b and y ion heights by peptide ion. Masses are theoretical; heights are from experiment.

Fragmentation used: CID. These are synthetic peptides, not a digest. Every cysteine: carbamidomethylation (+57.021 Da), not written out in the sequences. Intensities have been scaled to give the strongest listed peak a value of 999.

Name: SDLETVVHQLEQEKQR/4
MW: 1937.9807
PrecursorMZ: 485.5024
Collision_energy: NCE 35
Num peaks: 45
144.429 1 y3 3+
175.119 20 y1
187.443 1 y4 3+
203.066 53 b2
216.140 2 y3 2+
230.129 1 y5 3+
273.144 1 y6 3+
303.178 2 y2
316.150 19 b3
344.690 5 y5 2+
353.524 1 y8 3+
399.211 33 y9 3+
409.212 5 y6 2+
431.272 4 y3
432.234 39 y10 3+
441.222 6 b8 2+
445.193 16 b4
465.256 60 y11 3+
465.754 60 y7 2+
498.939 287 y12 3+
505.251 1 b9 2+
529.783 15 y8 2+
541.953 292 y13 3+
546.241 3 b5
546.277 3 b14 3+
560.315 4 y4
561.793 4 b10 2+
579.648 999 y14 3+
598.313 25 y9 2+
617.990 76 y15 3+
626.314 1 b11 2+
645.309 2 b6
647.847 31 y10 2+
688.374 6 y5
690.344 2 b12 2+
697.381 7 y11 2+
744.377 1 b7
747.905 28 y12 2+
812.426 6 y13 2+
817.416 1 y6
881.436 1 b8
926.482 1 y15 2+
930.500 1 y7
1009.495 1 b9
1058.559 1 y8

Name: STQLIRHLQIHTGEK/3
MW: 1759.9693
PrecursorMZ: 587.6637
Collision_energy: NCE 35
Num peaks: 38
167.092 6 y3 2+
189.087 41 b2
276.155 29 y2
286.145 22 y5 2+
317.146 73 b3
333.177 44 y3
350.211 13 b6 2+
406.717 17 y7 2+
418.741 163 b7 2+
430.230 119 b4
434.225 151 y4
463.259 210 y8 2+
475.283 210 b8 2+
531.788 117 y9 2+
539.312 796 b9 2+
543.314 127 b5
571.283 393 y5
595.854 42 b10 2+
609.839 303 y10 2+
664.383 186 b11 2+
666.381 657 y11 2+
684.367 298 y6
699.415 94 b6
714.907 134 b12 2+
722.923 927 y12 2+
743.418 129 b13 2+
786.952 857 y13 2+
807.939 999 b14 2+
812.426 260 y7
836.474 236 b7
837.476 120 y14 2+
925.510 69 y8
949.558 53 b8
1062.569 28 y9
1077.616 30 b9
1190.700 41 b10
1327.759 1 b11
1485.828 1 b13

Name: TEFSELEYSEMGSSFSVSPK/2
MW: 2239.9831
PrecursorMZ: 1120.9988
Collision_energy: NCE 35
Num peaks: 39
331.198 205 y3
378.166 17 b3
430.266 35 y4
465.198 8 b4
517.298 199 y5
578.271 7 y11 2+
594.241 30 b5
621.787 2 y12 2+
664.366 138 y6
703.319 4 y13 2+
707.325 84 b6
751.398 297 y7
767.840 2 y14 2+
824.382 5 y15 2+
836.367 167 b7
838.430 375 y8
895.452 999 y9
932.419 18 y17 2+
999.431 264 b8
1005.954 121 y18 2+
1026.492 625 y10
1070.475 12 y19 2+
1086.463 138 b9
1155.535 451 y11
1215.505 162 b10
1242.567 931 y12
1346.546 291 b11
1403.567 157 b12
1405.630 729 y13
1490.599 132 b13
1534.673 400 y14
1577.631 48 b14
1647.757 174 y15
1724.700 81 b15
1776.800 40 y16
1811.732 45 b16
1863.832 28 y17
1910.800 318 b17
1997.832 137 b18

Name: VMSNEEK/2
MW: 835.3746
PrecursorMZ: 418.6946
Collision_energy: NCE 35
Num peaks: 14
147.113 28 y1
231.116 210 b2
260.124 3 y4 2+
276.155 38 y2
303.640 3 y5 2+
318.148 13 b3
369.160 18 y6 2+
405.198 13 y3
432.191 3 b4
519.241 30 y4
561.234 32 b5
606.273 999 y5
690.276 18 b6
737.313 113 y6

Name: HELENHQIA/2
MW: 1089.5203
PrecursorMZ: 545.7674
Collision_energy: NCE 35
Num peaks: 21
203.139 9 y2
255.121 1 b4 2+
267.109 67 b2
312.143 1 b5 2+
331.198 12 y3
356.175 1 y6 2+
380.672 78 b6 2+
412.717 1 y7 2+
444.702 999 b7 2+
468.257 14 y4
477.238 2 y8 2+
501.244 781 b8 2+
509.235 38 b4
582.299 22 y5
623.278 28 b5
711.342 13 y6
760.337 100 b6
824.426 76 y7
888.396 30 b7
953.469 28 y8
1001.480 1 b8

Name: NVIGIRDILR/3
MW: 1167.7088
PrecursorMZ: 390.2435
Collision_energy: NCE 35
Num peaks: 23
144.605 1 y2 2+
175.119 1 y1
201.147 1 y3 2+
214.119 95 b2
258.661 1 y4 2+
288.203 4 y2
327.203 22 b3
327.208 22 b6 2+
336.711 5 y5 2+
384.224 9 b4
384.722 9 b7 2+
393.253 1 y6 2+
401.287 2 y3
421.764 107 y7 2+
441.264 1 b8 2+
478.306 999 y8 2+
497.308 1 b5
497.806 1 b9 2+
516.314 3 y4
527.840 15 y9 2+
768.436 1 b7
881.520 1 b8
994.604 1 b9